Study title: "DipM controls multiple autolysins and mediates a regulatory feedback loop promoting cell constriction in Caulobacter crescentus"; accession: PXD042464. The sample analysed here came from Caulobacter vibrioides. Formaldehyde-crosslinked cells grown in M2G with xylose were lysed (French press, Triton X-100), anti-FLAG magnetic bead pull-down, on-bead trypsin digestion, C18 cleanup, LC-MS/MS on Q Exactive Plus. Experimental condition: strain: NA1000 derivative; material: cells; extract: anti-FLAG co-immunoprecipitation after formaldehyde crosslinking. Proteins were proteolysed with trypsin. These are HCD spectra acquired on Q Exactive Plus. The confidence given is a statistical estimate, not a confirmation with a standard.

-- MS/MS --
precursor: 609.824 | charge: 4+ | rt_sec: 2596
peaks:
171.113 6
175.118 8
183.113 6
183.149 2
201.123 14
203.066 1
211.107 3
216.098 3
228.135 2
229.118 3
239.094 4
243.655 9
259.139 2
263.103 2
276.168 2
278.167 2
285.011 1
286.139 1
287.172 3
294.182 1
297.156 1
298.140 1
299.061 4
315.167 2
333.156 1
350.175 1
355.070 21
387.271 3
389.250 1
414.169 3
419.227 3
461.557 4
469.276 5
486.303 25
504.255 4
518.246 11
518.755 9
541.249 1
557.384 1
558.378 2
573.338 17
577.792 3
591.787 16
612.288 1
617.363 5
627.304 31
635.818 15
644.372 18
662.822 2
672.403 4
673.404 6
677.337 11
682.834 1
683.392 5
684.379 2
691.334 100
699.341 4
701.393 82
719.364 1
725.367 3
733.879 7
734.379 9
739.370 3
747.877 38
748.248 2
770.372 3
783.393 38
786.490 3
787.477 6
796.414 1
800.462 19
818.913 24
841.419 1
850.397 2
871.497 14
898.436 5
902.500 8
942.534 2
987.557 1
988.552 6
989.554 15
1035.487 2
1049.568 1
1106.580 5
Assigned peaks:
- 175.118: y1 +R
- 276.168: y2 +T
- 389.250: y3 +I
- 486.303: y4 +P
- 243.655: y4^2
- 573.338: y5 +S
- 287.172: y5^2
- 644.372: y6 +A
- 701.393: y7 +G
- 800.462: y8 +V
- 871.497: y9 +A
- 942.534: y10 +A
- 171.113: b1 +(+57.02)-L
- 699.341: b6
- 350.175: b6^2
- 770.372: b7 +A
- 841.419: b8 +A
- 898.436: b9 +G
- 1035.487: b10 +H
- 518.246: b10^2
- 591.787: b11^2 +F
- 627.304: b12^2 +A
- 691.334: b13^2 +Q
- 747.877: b14^2 +I
- 783.393: b15^2 +A
- 818.913: b16^2 +A
- 259.139: y2-17
- 469.276: y4-17
- 278.167: y5-18^2
- 216.098: internal-GAS
- 228.135: internal-AVG
- 315.167: internal-VGAS
Best match: (+57.02)-LRDADAAAGHFAQIAAVGASPITR
Assignment confidence: 35%
Next best: LRDAD(+57.02)AAAGHFAQIAAVGASPITR - 20%; LRD(+57.02)ADAAAGHFAQIAAVGASPITR - 20%
Localization is not certain.